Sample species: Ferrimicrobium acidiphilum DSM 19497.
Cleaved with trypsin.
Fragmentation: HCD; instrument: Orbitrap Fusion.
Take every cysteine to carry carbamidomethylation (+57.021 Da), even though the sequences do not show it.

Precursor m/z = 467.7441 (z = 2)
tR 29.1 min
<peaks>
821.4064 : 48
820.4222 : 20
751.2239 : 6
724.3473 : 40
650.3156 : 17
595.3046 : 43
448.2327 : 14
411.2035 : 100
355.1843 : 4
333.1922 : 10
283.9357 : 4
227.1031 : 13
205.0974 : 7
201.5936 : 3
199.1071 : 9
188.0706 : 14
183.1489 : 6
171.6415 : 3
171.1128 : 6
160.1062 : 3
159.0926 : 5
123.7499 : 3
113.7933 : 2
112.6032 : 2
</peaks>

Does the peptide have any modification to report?
Nope.

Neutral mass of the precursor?
933.474 Da [(m/z − 1.00728) × 2].

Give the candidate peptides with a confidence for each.
IPEFAAMR (prob. 99%)

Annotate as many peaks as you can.
411.2035 (y7^2+), 821.4064 (y7), 595.3046 (y5), 724.3473 (y6), 448.2327 (y4), 227.1031 (internal-PE), 199.1071 (internal-PE-28), 183.1489 (a2)

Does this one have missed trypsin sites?
Zero missed sites.